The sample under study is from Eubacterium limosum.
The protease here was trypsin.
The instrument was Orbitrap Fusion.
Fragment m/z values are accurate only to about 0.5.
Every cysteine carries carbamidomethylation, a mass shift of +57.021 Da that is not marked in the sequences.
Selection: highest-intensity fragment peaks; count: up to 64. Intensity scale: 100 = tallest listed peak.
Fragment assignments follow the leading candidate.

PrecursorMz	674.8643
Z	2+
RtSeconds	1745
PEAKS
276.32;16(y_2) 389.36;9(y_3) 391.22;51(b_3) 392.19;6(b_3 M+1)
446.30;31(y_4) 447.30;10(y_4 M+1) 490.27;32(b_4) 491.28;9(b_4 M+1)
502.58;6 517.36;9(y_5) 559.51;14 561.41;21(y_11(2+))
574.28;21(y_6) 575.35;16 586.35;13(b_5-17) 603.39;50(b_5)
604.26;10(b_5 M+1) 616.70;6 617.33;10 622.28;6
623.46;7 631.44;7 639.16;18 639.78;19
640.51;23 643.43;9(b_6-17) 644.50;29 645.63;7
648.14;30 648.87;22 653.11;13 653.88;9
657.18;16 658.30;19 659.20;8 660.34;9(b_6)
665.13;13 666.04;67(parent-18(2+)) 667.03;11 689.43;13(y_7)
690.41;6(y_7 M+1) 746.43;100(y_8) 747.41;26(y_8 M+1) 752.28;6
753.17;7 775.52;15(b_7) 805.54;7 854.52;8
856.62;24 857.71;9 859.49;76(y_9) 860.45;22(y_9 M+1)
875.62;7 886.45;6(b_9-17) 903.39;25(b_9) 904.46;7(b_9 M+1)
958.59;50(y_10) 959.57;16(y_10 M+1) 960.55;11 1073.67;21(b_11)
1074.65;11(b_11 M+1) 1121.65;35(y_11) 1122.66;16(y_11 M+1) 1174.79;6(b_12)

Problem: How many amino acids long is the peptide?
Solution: Number of residues: 13.

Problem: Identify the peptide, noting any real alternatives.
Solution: {"NLYVLGDGAGITR": "very high, 99%"}

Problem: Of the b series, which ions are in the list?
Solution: b3, b4, b5, b6, b7, b9, b11 and b12.

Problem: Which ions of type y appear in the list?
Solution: y2, y3, y4, y5, y6, y7, y8, y9, y10 and y11.